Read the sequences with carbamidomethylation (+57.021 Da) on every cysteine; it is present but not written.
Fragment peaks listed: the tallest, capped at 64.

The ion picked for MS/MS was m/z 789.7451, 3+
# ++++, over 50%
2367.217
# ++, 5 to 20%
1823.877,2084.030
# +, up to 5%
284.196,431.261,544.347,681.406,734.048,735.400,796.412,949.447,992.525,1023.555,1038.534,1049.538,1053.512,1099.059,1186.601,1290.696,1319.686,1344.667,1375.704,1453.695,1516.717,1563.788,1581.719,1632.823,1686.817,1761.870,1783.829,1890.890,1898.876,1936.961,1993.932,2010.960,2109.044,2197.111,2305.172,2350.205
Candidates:
* AVIFLHGLGDTGHGWAEAFAGIK | 0.99
PTMs: none; Calculated mass: 2366.2172 Da; Precursor mass error: -1.6 ppm; Cleavages seen: 12 of 22; Protein match: Acyl-protein thioesterase 1 (Lypla1, P97823); Position in protein: 23-45; Organism: Mus musculus; Measured neutral mass: 2366.213 Da; Specificity: one end was not made by the enzyme
Assignments: 284.196: b(3), 431.261: b(4), 544.347: b(5), 681.406: b(6), 735.400: y(7), 992.525: y(9), 1023.555: b(10), 1049.538: y(10), 1099.059: y(21)²⁺, 1186.601: y(11), 1344.667: y(13), 1375.704: b(14), 1516.717: y(15), 1632.823: b(16), 1686.817: y(17), 1761.870: b(17), 1823.877: y(18), 1936.961: y(19), 2084.030: y(20), 2197.111: y(21), 2367.217: p

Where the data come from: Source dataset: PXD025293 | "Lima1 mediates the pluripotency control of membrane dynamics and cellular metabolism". Source species: Mus musculus. Sample conditions: treatment: proximity-dependent biotinylation of Lima1 interactors; extract: anti-biotin antibody enrichment of biotinylated peptides. enzyme=trypsin. These spectra were measured on timsTOF Pro. Where isotope peaks gave a fragment's charge, it was converted to its singly charged m/z.